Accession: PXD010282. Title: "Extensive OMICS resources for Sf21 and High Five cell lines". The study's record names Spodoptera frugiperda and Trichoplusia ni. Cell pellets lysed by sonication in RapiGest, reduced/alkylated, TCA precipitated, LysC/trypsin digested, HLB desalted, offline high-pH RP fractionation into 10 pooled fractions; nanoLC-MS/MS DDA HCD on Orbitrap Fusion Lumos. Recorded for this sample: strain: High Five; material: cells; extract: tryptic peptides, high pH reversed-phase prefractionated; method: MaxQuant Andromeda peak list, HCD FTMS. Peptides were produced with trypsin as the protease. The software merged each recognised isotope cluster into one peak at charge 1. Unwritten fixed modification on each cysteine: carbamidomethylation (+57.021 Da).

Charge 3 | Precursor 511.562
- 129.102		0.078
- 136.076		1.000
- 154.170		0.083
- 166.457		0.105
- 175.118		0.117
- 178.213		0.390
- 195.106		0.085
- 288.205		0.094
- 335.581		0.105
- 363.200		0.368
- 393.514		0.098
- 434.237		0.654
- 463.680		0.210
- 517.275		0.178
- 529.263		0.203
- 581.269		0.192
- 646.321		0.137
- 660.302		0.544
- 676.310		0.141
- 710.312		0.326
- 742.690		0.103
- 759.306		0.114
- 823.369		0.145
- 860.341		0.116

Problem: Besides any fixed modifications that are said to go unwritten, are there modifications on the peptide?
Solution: Yes. Modification(s): oxidation on M9.

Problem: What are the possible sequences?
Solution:
  KVEGDMYEM[+15.9949]ASTR - 0.99

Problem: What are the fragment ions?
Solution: 175.12: y1, 363.20: y3, 434.24: y4, 581.27: y5, 710.31: y6, 529.26: b5, 660.30: b6, 823.37: b7, 517.28: y5-CH4SO, 646.32: y6-CH4SO, 136.08: Y immonium

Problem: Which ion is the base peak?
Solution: The identity of the m/z 136.076 peak is Y immonium: the immonium ion of tyrosine.